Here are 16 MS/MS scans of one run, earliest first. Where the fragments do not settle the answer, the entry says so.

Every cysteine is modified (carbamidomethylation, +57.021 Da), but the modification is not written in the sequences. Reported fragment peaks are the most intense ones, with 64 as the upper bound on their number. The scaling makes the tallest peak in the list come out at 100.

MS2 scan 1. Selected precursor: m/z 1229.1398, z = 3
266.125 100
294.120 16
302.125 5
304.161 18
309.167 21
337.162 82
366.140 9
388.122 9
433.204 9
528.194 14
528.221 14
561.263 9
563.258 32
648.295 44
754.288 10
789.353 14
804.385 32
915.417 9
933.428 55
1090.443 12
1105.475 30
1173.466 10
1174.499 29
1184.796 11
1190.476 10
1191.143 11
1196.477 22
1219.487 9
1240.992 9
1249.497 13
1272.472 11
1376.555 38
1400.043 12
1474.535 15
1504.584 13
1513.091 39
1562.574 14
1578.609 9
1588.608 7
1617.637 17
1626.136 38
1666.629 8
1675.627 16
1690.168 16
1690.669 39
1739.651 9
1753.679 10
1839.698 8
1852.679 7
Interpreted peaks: 304.161 [y2 +ER], 433.204 [y3 +E], 561.263 [y4 +Q], 648.295 [y5 +S], 804.385 [y7 +GV], 933.428 [y8 +E], 1105.475 [y10 +GD], 1272.472 [y11 +S[Phospho]], 1474.535 [y13 +SD], 266.125 [b3 +AHG], 337.162 [b4 +A], 563.258 [b6 +PE], 789.353 [b8 +PE], 1090.443 [b11 +GED], 1219.487 [b12 +E], 915.417 [y8-H2O], 1174.499 [y11-H3PO4], 1376.555 [y13-H3PO4], 1578.609 [y15-H3PO4], 1839.698 [y18-H3PO4], 1249.497 [y24-H3PO4 2+], 1400.043 [y27-H3PO4 2+], 1513.091 [y29-H3PO4 2+], 1626.136 [y31-H3PO4 2+], 1690.168 [y33-H3PO4 2+], 309.167 [a4], 1196.477 [precursor-H3PO4 3+], 528.194 [int. PEGED], 1690.669 [y33-H3PO4 2+ iso1]
Best hit: AHGAPEPEGEDEKSGPCSSSSDSDS[Phospho]GDEGVSQEER
Certainty: very strong
Explained intensity: 78%; Precursor neutral mass: 3684.398 Da; Stretches of unproven order: A1-G3, P5-E6, P7-E8, G9-D11, K13-D22, S23-D24, G26-D27, G29-V30, E34-R35

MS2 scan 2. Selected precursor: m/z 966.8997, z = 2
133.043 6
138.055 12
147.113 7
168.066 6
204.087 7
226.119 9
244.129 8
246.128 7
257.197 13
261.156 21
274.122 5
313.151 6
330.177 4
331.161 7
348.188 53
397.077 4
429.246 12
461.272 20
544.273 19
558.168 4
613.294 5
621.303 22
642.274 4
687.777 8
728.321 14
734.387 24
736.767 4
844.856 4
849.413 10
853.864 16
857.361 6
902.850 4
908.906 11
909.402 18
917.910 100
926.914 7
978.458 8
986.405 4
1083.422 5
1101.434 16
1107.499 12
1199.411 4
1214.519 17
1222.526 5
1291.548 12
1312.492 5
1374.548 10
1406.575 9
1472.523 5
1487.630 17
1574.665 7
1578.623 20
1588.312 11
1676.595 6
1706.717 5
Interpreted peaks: 147.113 [y1 +K], 261.156 [y2 +N], 348.188 [y3 +S], 461.272 [y4 +I], 621.303 [y5 +C], 734.387 [y6 +L], 849.413 [y7 +D], 978.458 [y8 +E], 1107.499 [y9 +E], 1222.526 [y10 +D], 1676.595 [y14], 902.850 [y15 2+ +K], 257.197 [b2 +KK], 429.246 [b4 +GD], 544.273 [b5 +D], 1199.411 [b10], 1312.492 [b11 +L], 1472.523 [b12 +C], 736.767 [b12 2+], 244.129 [y2-NH3], 330.177 [y3-H2O], 331.161 [y3-NH3], 1291.548 [y11-H3PO4], 1406.575 [y12-H3PO4], 1578.623 [y14-H3PO4], 1706.717 [y15-H3PO4], 853.864 [y15-H3PO4 2+], 613.294 [b6-H3PO4], 728.321 [b7-H3PO4], 857.361 [b8-H3PO4], 986.405 [b9-H3PO4], 1101.434 [b10-H3PO4], 1214.519 [b11-H3PO4], 1374.548 [b12-H3PO4], 687.777 [b12-H3PO4 2+], 1487.630 [b13-H3PO4], 1574.665 [b14-H3PO4], 844.856 [b15-H3PO4 2+], 917.910 [precursor-H3PO4 2+], 246.128 [int. LC-CO], 274.122 [int. LC], 133.043 [imm C(cam)]
Best hit: KKGDDS[Phospho]DEEDLCISNK
Certainty: very strong
Explained intensity: 84%; Precursor neutral mass: 1931.785 Da; Stretches of unproven order: G3-D4

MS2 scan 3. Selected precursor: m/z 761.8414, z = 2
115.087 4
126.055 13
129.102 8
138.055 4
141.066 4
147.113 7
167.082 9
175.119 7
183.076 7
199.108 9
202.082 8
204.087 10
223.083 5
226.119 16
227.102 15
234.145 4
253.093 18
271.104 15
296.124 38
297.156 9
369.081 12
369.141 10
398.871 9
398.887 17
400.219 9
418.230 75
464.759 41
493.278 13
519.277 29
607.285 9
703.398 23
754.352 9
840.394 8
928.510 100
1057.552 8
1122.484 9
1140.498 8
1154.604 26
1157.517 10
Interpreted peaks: 147.113 [y1 +K], 234.145 [y2 +S], 418.230 [y4 +PS], 519.277 [y5 +T], 703.398 [y7 +AL], 928.510 [y9 +PQ], 464.759 [y9 2+], 1057.552 [y10 +E], 1154.604 [y11 +P], 202.082 [b2 +NS], 369.081 [b3 +S[Phospho]], 129.102 [y1-H2O], 400.219 [y4-H2O], 271.104 [b3-H3PO4], 199.108 [int. TP], 226.119 [int. PQ], 227.102 [int. PE], 297.156 [int. PQA]
Best hit: NSS[Phospho]PEPQALTPSSK
Certainty: strong
Explained intensity: 65%; Precursor neutral mass: 1521.668 Da; Stretches of unproven order: N1-S2, P6-Q7, A8-L9, P11-S12

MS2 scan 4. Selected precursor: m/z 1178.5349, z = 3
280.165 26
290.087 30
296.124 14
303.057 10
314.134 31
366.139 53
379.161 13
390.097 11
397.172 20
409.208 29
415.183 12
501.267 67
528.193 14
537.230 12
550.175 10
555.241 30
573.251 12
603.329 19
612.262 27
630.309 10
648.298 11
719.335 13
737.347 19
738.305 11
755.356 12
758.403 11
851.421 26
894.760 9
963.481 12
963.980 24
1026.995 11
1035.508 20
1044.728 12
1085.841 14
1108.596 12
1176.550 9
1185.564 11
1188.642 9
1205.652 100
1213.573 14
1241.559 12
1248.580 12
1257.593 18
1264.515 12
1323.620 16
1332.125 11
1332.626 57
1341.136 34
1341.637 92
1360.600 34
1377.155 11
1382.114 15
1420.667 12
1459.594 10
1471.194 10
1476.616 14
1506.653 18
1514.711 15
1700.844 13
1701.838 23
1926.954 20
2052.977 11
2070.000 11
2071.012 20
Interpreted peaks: 501.267 [y4], 630.309 [y5 +E], 758.403 [y6 +K], 1108.596 [y10], 1205.652 [y11 +P], 603.329 [y11 2+], 1700.844 [y15], 963.481 [y17 2+ +PQ], 2070.000 [y19 +GS], 1035.508 [y19 2+], 1213.573 [y23 2+], 1341.136 [y26 2+ +PAS], 2052.977 [y19-NH3], 1026.995 [y19-NH3 2+], 1176.550 [y22-NH3 2+], 1248.580 [y24-NH3 2+], 1332.125 [y26-H2O 2+], 1332.626 [y26-NH3 2+], 280.165 [b3-H3PO4], 409.208 [b4-H3PO4], 755.356 [b8-H3PO4], 1241.559 [b26-H3PO4 2+], 296.124 [int. PES-H2O], 314.134 [int. PES], 415.183 [int. PEST], 573.251 [int. PESTSA], 963.980 [y17 2+ iso1], 1341.637 [y26 2+ iso1], 1701.838 [y15 iso1], 2071.012 [y19 iso1]
Best hit: S[Phospho]LPESTSAPASGPSDGSPQPCTHPPGPVKEPQEK
Certainty: moderate
Next best: SLPESTS[Phospho]APASGPSDGSPQPCTHPPGPVKEPQEK - very weak
Too few site-determining ions to place the modification firmly.
Precursor neutral mass: 3532.583 Da

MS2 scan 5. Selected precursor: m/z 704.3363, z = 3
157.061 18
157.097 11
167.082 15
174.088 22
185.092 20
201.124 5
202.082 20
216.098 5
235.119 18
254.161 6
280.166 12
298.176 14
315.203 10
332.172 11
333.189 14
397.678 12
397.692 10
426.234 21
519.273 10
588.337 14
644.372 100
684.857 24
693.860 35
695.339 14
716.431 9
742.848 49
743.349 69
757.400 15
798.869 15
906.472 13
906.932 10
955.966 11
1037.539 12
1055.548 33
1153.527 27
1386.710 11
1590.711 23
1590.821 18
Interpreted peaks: 333.189 [y3 +ASR], 644.372 [y6 +PTL], 1153.527 [y11], 742.848 [y14 2+ +PPH], 906.932 [y17 2+ +SLQ], 202.082 [b2 +NS], 1055.548 [y11-H3PO4], 1386.710 [y14-H3PO4], 693.860 [y14-H3PO4 2+], 906.472 [y18-H3PO4 2+], 174.088 [a2], 157.097 [int. SP-CO], 167.082 [int. SP-H2O], 185.092 [int. SP], 201.124 [int. SL], 235.119 [int. PH], 280.166 [int. PSL-H2O], 298.176 [int. PSL], 332.172 [int. PPH], 426.234 [int. PSLQ], 743.349 [y14 2+ iso1]
Best hit: NSPSLQPPHPGSST[Phospho]PTLASR
Certainty: weak
Next best: NSPSLQPPHPGSS[Phospho]TPTLASR - very weak; NSPSLQPPHPGS[Phospho]STPTLASR - very weak
Too few site-determining ions to place the modification firmly.
Precursor neutral mass: 2109.987 Da

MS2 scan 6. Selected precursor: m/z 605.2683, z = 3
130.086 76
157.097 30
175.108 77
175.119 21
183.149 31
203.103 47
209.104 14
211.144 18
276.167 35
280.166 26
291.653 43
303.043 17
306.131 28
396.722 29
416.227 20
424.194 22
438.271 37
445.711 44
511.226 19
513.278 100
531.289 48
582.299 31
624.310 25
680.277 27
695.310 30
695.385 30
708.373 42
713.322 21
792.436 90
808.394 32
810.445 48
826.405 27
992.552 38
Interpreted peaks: 175.119 [y1 +R], 276.167 [y2 +T], 306.131 [y5 2+ +PAS[Phospho]], 203.103 [b2 +TT], 713.322 [b7], 826.405 [b8 +L], 416.227 [y4-H3PO4], 513.278 [y5-H3PO4], 680.277 [y6-H3PO4], 445.711 [y8-H3PO4 2+], 695.310 [b7-H2O], 808.394 [b8-H2O], 175.108 [a2], 183.149 [int. LP-CO], 209.104 [int. AH], 211.144 [int. LP], 424.194 [int. SQAH]
Best hit: TTSQAHSLPLS[Phospho]PAS[Phospho]TR
Certainty: strong
Explained intensity: 49%; Precursor neutral mass: 1812.783 Da; Stretches of unproven order: S3-S7, P9-S11, P12-S14

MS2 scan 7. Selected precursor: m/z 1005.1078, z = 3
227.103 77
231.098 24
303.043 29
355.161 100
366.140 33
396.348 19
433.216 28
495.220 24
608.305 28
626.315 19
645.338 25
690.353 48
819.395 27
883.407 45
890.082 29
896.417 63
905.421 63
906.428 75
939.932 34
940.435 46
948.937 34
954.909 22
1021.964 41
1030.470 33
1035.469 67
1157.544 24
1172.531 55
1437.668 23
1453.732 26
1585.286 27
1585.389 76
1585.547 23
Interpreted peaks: 433.216 [y4], 690.353 [y7 +GSL], 819.395 [y8 +E], 906.428 [y9 +S], 1035.469 [y10 +E], 1172.531 [y11 +H], 231.098 [b2 +TE], 905.421 [y17-H3PO4 2+], 948.937 [y18-H3PO4 2+], 1030.470 [y19-H3PO4 2+], 355.161 [int. PEQ], 626.315 [int. PEQGTL]
Best hit: TEPEQGTLYSPEQTS[Phospho]LHESEGSLGNSR
Certainty: weak
Next best: TEPEQGTLYSPEQT[Phospho]SLHESEGSLGNSR - very weak; TEPEQGTLYS[Phospho]PEQTSLHESEGSLGNSR - very weak
Too few site-determining ions to place the modification firmly.
Precursor neutral mass: 3012.302 Da

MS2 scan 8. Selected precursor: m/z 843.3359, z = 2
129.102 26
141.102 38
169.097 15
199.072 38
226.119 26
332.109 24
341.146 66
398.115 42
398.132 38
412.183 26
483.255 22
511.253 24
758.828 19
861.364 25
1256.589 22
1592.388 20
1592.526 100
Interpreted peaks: 169.097 [b2 +AP], 412.183 [b4 +QD], 511.253 [b5 +V], 1256.589 [b11], 332.109 [y3-H3PO4], 758.828 [y13-H3PO4 2+], 141.102 [a2], 483.255 [a5], 341.146 [int. PQD]
Best hit: APQDVEMKDLEDES[Phospho]
Certainty: strong
Explained intensity: 45%; Precursor neutral mass: 1684.657 Da; Stretches of unproven order: A1-P2, Q3-D4, E6-E11, D12-S14

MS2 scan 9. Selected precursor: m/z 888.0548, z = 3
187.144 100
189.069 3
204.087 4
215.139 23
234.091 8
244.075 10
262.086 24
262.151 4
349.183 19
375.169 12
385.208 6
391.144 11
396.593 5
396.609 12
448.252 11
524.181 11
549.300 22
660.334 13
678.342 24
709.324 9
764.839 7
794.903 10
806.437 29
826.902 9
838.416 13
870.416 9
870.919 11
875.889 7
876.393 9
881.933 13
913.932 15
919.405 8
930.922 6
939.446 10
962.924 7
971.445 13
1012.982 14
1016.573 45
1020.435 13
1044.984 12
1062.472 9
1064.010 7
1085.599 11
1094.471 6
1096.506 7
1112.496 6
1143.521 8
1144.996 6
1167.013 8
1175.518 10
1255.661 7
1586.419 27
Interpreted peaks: 262.151 [y2 +SR], 349.183 [y3 +S], 448.252 [y4 +V], 549.300 [y5 +T], 678.342 [y6 +E], 806.437 [y7 +K], 1016.573 [y9 +PI], 709.324 [y12 2+ +SM[Oxidation]S[Phospho]], 875.889 [y15 2+ +GFE], 919.405 [y16 2+ +S], 962.924 [y17 2+ +S], 1020.435 [y18 2+ +D], 215.139 [b2 +TI], 375.169 [b3 +C], 660.334 [y6-H2O], 1085.599 [y10-H3PO4], 764.839 [y13-H2O 2+], 826.902 [y15-H3PO4 2+], 870.416 [y16-H3PO4 2+], 913.932 [y17-H3PO4 2+], 930.922 [y17-CH4SO 2+], 971.445 [y18-H3PO4 2+], 1044.984 [y19-H3PO4 2+], 1175.518 [y21-H3PO4 2+], 187.144 [a2], 234.091 [int. CT-CO], 244.075 [int. CT-H2O], 262.086 [int. CT], 524.181 [int. CTFD], 870.919 [y16-H3PO4 2+ iso1], 876.393 [y15 2+ iso1]
Best hit: TICTFDSSGFESM[Oxidation]S[Phospho]PIKETVSSR
Certainty: strong
Next best: TICTFDSSGFES[Phospho]M[Oxidation]SPIKETVSSR - very weak
Too few site-determining ions to place the modification firmly.
Explained intensity: 73%; Precursor neutral mass: 2661.143 Da; Stretches of unproven order: T1-I2, T4-F5, G9-E11, S12-S14, P15-I16, S22-R23

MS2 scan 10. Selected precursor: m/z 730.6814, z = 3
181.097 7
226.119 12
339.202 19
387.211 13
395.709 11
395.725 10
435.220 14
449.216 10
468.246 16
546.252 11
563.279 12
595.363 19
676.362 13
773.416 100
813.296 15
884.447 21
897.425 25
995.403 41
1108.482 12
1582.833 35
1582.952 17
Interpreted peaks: 435.220 [y4], 563.279 [y5 +Q], 676.362 [y6 +L], 773.416 [y7 +P], 387.211 [y7 2+], 813.296 [b6], 546.252 [y5-NH3], 884.447 [y8-NH3], 995.403 [b8-H2O], 1108.482 [b9-H2O], 226.119 [int. QP], 339.202 [int. QPL]
Best hit: RLS[Phospho]CSELSLYQPLQNSSK
Certainty: weak
Next best: RLSCS[Phospho]ELSLYQPLQNSSK - very weak
Too few site-determining ions to place the modification firmly.
Precursor neutral mass: 2189.022 Da

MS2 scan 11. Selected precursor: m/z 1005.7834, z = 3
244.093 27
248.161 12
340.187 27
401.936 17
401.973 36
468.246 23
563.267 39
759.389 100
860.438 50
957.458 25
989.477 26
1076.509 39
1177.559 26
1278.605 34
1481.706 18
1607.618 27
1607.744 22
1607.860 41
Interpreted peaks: 248.161 [y2 +TK], 563.267 [y5 +GEE], 759.389 [y7 +PV], 860.438 [y8 +T], 989.477 [y9 +E], 1076.509 [y10 +S], 1177.559 [y11 +T], 1278.605 [y12 +T], 244.093 [b2 +DQ], 340.187 [int. PLE], 468.246 [int. QPLE]
Best hit: DQPLEQS[Phospho]NSDVEITTTTSETPVGEETK
Certainty: weak
Next best: DQPLEQSNS[Phospho]DVEITTTTSETPVGEETK - very weak; DQPLEQSNSDVEIT[Phospho]TTTSETPVGEETK - very weak
Too few site-determining ions to place the modification firmly.
Precursor neutral mass: 3014.328 Da

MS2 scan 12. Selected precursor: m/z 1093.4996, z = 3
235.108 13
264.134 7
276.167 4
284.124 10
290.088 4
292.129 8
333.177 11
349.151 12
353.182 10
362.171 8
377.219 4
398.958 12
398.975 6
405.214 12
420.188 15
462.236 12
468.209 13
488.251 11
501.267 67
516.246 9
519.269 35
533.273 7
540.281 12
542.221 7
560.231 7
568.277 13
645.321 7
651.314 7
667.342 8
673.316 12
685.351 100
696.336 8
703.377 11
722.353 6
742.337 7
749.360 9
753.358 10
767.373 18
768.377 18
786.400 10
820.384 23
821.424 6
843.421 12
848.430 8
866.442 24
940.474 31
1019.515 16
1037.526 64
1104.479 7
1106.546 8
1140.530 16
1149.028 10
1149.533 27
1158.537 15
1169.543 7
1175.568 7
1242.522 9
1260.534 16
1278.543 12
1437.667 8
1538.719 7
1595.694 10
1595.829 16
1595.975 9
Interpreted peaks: 333.177 [y3 +DAK], 501.267 [y5 +PA], 685.351 [y7 +PS], 786.400 [y8 +T], 843.421 [y9 +G], 940.474 [y10 +P], 1037.526 [y11 +P], 519.269 [y11 2+], 235.108 [b2 +AY], 405.214 [b4 +LG], 568.277 [b5 +Y], 696.336 [b6 +Q], 767.373 [b7 +A], 866.442 [b8 +V], 667.342 [y7-H2O], 1019.515 [y11-H2O], 1106.546 [y12-H3PO4], 749.360 [b7-H2O], 848.430 [b8-H2O], 377.219 [a4], 540.281 [a5], 264.134 [int. YQ-CO], 284.124 [int. PAD], 292.129 [int. YQ], 349.151 [int. GYQ], 353.182 [int. PPGT], 420.188 [int. GYQA], 462.236 [int. LGYQ], 468.209 [int. PSPAD], 768.377 [b7 iso1]
Best hit: AYLGYQAVPSGSSGSLSTSSSSS[Phospho]PPGTPSPADAK
Certainty: weak
Next best: AYLGYQAVPSGSSGSLSTSSS[Phospho]SSPPGTPSPADAK - very weak; AYLGYQAVPSGSSGSLSTSS[Phospho]SSSPPGTPSPADAK - very weak
Too few site-determining ions to place the modification firmly.
Precursor neutral mass: 3277.477 Da

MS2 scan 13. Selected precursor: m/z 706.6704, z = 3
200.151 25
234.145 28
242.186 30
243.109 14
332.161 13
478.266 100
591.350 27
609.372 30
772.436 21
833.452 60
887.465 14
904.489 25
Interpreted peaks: 234.145 [y2 +SK], 478.266 [y4 +PF], 591.350 [y5 +L], 833.452 [y8 +GGQ], 904.489 [y9 +A], 242.186 [b2 +KL], 609.372 [b6-H3PO4], 772.436 [b7-H3PO4], 887.465 [b8-H3PO4], 243.109 [int. GGQ], 332.161 [int. PFS]
Best hit: KLS[Phospho]LGQYDNDAGGQLPFSK
Certainty: very strong
Explained intensity: 94%; Precursor neutral mass: 2116.989 Da; Stretches of unproven order: K1-L2, S3-D10, G12-Q14, P16-F17, S18-K19

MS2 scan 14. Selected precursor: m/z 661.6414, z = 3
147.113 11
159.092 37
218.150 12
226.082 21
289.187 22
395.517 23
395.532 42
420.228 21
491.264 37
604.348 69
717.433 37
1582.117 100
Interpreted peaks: 147.113 [y1 +K], 218.150 [y2 +A], 289.187 [y3 +A], 420.228 [y4 +M], 491.264 [y5 +A], 604.348 [y6 +L], 717.433 [y7 +L], 226.082 [b2-H2O], 159.092 [imm W]
Best hit: ENSS[Phospho]PENKNWLLAMAAK
Certainty: moderate
Next best: ENS[Phospho]SPENKNWLLAMAAK - very weak
Too few site-determining ions to place the modification firmly.
Precursor neutral mass: 1981.902 Da

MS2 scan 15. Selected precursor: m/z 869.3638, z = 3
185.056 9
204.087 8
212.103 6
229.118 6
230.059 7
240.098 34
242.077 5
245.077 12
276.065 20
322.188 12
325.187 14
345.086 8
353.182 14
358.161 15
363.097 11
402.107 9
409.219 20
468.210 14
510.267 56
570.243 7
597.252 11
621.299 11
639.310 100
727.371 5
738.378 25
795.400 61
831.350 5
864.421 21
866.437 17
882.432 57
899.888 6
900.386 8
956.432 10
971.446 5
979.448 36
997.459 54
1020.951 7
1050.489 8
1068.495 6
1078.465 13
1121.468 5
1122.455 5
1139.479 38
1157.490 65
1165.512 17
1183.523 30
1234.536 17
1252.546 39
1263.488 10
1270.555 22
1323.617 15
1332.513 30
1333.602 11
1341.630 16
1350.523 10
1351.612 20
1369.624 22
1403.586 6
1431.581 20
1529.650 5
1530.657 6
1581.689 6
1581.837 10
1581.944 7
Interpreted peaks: 322.188 [y2 +FR], 409.219 [y3 +S], 510.267 [y4 +T], 639.310 [y5 +E], 738.378 [y6 +V], 795.400 [y7 +G], 882.432 [y8 +S], 997.459 [y9 +D], 1157.490 [y10 +C], 240.098 [b2 +[Gln->pyro-Glu]-QQ], 353.182 [b3 +I], 468.210 [b4 +D], 597.252 [b5 +E], 866.437 [b7 +LR], 1068.495 [b9 +DS], 1183.523 [b10 +D], 1350.523 [b11 +S[Phospho]], 621.299 [y5-H2O], 864.421 [y8-H2O], 979.448 [y9-H2O], 1139.479 [y10-H2O], 570.243 [y10-H2O 2+], 899.888 [y16-H3PO4 2+], 956.432 [y17-H3PO4 2+], 1020.951 [y18-H3PO4 2+], 1078.465 [y19-H3PO4 2+], 1050.489 [b9-H2O], 1165.512 [b10-H2O], 1252.546 [b11-H3PO4], 1332.513 [b11-H2O], 1351.612 [b12-H3PO4], 1431.581 [b12-H2O], 212.103 [a2], 325.187 [a3], 229.118 [int. ID], 245.077 [int. DE], 276.065 [int. CD], 345.086 [int. CDS-H2O], 358.161 [int. IDE], 363.097 [int. CDS], 900.386 [y16-H3PO4 2+ iso1]
Best hit: [Gln->pyro-Glu]-QQIDELRDSDS[Phospho]VCDSGVETSFR
Certainty: weak
Next best: [Gln->pyro-Glu]-QQIDELRDS[Phospho]DSVCDSGVETSFR - very weak; [Gln->pyro-Glu]-QQIDELRDSDSVCDS[Phospho]GVETSFR - very weak
Too few site-determining ions to place the modification firmly.
Precursor neutral mass: 2605.070 Da

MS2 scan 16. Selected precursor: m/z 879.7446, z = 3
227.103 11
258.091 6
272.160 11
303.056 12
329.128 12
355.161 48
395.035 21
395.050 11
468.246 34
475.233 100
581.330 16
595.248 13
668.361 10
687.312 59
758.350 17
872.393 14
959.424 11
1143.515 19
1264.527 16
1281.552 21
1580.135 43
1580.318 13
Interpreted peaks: 475.233 [y4], 687.312 [y6 +PD], 758.350 [y7 +A], 872.393 [y8 +N], 959.424 [y9 +S], 1143.515 [y11 +PS], 272.160 [b3 +SAI], 227.103 [int. PE], 258.091 [int. PC], 329.128 [int. PCA], 355.161 [int. PEQ], 468.246 [int. IPEQ], 581.330 [int. PEQII], 668.361 [int. PEQIIS]
Best hit: SAIPEQIISSTLSS[Phospho]PSSNAPDPCAK
Certainty: weak
Next best: SAIPEQIISSTLS[Phospho]SPSSNAPDPCAK - very weak; SAIPEQIIS[Phospho]STLSSPSSNAPDPCAK - very weak; SAIPEQIISS[Phospho]TLSSPSSNAPDPCAK - very weak
Too few site-determining ions to place the modification firmly.
Precursor neutral mass: 2636.212 Da

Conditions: Source species: Homo sapiens. Conditions of this sample: strain: U2OS; material: cells; genotype: stable HA-RelA expression; treatment: vehicle (DMSO); dose: 0.1% DMSO; time: 120 min; medium: DMEM with 10% FBS; extract: anti-HA RelA immunoprecipitation, TiO2 phosphopeptide enrichment. Proteins were cut into peptides with trypsin. Acquisition details: instrument Q Exactive HF, fragmentation HCD.